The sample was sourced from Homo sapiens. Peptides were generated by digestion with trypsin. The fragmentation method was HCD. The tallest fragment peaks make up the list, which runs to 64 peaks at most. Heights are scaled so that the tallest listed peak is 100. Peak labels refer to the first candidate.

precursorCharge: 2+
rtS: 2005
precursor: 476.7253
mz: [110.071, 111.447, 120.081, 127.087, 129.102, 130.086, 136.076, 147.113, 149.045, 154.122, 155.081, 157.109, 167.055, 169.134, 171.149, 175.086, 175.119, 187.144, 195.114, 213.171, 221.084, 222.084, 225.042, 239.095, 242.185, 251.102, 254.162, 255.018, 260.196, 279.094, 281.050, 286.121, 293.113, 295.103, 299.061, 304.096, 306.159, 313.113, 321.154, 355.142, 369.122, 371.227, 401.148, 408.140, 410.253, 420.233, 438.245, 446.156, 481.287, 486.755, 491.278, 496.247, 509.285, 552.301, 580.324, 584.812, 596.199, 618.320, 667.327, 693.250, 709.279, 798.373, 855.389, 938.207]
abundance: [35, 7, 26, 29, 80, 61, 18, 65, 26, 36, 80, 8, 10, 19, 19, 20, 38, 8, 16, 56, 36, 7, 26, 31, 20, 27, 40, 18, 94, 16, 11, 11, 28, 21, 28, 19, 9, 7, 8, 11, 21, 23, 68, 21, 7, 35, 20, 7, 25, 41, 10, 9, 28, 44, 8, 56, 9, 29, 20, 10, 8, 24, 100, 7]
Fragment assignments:
147.113 → y1 +K
260.196 → y2 +L
552.301 → y4 +YE
667.327 → y5 +D
798.373 → y6 +M
855.389 → y7 +G
155.081 → b2 +PG
286.121 → b3 +M
401.148 → b4 +D
693.250 → b6 +YE
129.102 → y1-H2O
130.086 → y1-NH3
242.185 → y2-H2O
371.227 → y3-H2O
127.087 → a2
304.096 → internal GMD
408.140 → internal DYE
136.076 → imm. Y
Likeliest peptide: PGMDYELK 99%
Precursor error: -1.2 ppm | Source protein: Probable E3 ubiquitin-protein ligase IRF2BPL (IRF2BPL, Q9H1B7) | Protein positions: 411-418 | Species: Homo sapiens | Order not fixed by the main ion series: Y5-E6